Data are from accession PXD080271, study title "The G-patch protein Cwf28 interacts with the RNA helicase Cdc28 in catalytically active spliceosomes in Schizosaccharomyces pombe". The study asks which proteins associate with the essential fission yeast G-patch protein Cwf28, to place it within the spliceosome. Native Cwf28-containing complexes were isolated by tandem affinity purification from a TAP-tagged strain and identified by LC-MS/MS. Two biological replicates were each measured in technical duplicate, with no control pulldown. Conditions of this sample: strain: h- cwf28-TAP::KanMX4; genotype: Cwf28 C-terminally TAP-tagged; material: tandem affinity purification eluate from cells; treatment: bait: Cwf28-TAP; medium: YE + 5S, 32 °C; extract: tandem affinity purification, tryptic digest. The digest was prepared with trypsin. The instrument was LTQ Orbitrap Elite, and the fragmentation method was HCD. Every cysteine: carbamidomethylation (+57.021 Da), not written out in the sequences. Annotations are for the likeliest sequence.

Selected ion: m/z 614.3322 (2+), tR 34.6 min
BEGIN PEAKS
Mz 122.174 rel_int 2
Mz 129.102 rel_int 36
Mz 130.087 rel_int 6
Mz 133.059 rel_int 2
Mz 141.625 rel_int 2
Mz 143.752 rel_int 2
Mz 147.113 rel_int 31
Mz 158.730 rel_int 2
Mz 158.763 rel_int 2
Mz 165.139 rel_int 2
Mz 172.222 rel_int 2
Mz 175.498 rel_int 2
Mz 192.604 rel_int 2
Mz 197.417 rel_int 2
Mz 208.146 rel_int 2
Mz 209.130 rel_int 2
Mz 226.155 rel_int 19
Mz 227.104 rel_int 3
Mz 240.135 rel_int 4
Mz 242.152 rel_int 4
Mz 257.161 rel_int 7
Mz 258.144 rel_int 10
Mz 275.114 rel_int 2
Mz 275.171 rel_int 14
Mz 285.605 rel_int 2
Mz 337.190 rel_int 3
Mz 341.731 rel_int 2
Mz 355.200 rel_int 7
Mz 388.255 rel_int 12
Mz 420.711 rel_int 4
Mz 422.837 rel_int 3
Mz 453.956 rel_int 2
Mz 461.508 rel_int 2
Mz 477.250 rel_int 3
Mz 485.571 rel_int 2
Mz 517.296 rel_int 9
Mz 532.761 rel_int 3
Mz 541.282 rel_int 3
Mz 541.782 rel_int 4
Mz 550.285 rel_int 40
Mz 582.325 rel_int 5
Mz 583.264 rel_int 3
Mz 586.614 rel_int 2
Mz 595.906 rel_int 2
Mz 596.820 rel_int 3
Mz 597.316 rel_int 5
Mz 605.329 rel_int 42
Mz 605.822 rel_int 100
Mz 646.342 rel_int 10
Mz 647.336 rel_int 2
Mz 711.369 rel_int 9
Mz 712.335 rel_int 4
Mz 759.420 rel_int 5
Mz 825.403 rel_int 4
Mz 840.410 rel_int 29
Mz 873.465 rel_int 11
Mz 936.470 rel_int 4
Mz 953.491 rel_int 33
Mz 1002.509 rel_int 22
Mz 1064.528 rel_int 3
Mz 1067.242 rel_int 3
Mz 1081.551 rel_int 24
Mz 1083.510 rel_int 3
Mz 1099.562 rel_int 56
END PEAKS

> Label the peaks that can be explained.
{"y1-H2O": 129.102, "y1-NH3": 130.087, "y1": 147.113, "b2-H2O": 208.146, "b2-NH3": 209.130, "b2": 226.155, "int(PE)": 227.104, "int(LQ)": 242.152, "y2-H2O": 257.161, "y2-NH3": 258.144, "y2": 275.171, "b3-H2O": 337.190, "b3": 355.200, "y3": 388.255, "b7^2+": 420.711, "b8^2+": 477.250, "y4": 517.296, "b9-NH3^2+": 532.761, "b9^2+": 541.282, "b9^2+ iso1": 541.782, "y9^2+": 550.285, "b5": 582.325, "prec-H2O^2+": 605.329, "prec-NH3^2+": 605.822, "y5": 646.342, "b6": 711.369, "y6": 759.420, "b7": 840.410, "y7": 873.465, "b8-NH3": 936.470, "b8": 953.491, "y8": 1002.509, "b9-NH3": 1064.528, "b9": 1081.551, "y9": 1099.562}

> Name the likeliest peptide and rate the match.
KPENIEELQK
Probability correct: 99%